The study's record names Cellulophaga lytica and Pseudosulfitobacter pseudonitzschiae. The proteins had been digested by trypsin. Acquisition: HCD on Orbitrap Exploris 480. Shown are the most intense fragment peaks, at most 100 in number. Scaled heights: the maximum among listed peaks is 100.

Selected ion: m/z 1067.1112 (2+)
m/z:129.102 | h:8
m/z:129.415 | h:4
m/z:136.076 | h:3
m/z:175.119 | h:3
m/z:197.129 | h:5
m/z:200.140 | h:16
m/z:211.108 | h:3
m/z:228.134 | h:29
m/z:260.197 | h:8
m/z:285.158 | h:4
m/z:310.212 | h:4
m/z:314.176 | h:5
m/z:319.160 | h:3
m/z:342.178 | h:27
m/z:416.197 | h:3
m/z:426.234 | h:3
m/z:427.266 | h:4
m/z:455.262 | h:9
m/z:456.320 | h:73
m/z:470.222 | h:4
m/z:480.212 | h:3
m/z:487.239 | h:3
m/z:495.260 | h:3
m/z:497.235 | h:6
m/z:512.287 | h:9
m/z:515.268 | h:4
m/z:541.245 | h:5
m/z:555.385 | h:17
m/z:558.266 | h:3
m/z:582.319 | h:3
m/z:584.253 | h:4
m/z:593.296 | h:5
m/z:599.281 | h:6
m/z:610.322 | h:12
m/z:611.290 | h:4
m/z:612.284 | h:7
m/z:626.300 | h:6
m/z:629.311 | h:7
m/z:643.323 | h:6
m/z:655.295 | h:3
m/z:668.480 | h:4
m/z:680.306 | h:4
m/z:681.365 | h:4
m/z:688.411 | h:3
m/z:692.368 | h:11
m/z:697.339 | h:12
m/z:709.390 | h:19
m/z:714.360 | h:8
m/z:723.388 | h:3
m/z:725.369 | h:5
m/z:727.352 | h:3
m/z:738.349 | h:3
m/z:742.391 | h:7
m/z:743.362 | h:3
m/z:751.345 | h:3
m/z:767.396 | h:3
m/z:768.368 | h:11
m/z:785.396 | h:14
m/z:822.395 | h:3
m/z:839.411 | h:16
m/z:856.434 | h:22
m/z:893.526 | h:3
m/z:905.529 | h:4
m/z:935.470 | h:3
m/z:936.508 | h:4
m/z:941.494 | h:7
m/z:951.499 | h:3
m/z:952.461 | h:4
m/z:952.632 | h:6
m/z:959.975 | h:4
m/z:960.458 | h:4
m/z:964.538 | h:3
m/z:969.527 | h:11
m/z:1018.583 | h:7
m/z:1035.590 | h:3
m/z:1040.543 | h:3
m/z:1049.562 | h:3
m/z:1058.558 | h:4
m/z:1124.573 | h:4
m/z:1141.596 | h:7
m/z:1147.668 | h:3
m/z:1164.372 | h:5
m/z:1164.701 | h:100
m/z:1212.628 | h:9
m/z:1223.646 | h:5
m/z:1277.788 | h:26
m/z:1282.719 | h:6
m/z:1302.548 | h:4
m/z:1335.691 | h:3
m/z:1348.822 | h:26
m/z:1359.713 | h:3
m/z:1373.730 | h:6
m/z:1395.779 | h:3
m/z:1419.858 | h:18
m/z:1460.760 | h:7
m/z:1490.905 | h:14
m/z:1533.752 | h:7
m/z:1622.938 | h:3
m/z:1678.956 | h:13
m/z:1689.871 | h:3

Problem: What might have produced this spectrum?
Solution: NINIGMAAALPDGNLIVPVIK
Confidence: very high, 99%
Competing matches: none close

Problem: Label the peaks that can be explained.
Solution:
129.10 y1-H2O
197.13 int VP
200.14 a2
211.11 b2-NH3
228.13 b2
260.20 y2
285.16 int NIG
310.21 int IVP
342.18 b3
416.20 int NIGM
427.27 a4
455.26 b4
456.32 y4
495.26 b5-NH3
497.24 int PDGNL
512.29 b5
555.39 y5
610.32 int PDGNLI
626.30 b6-NH3
643.32 b6
668.48 y6
697.34 b7-NH3
714.36 b7
767.40 b8-H2O
768.37 b8-NH3
785.40 b8
839.41 b9-NH3
856.43 b9
951.50 b10-H2O
952.63 y9
969.53 b10
1049.56 b11-NH3
1147.67 y11-NH3
1164.70 y11
1277.79 y12
1348.82 y13
1419.86 y14
1490.91 y15
1678.96 y17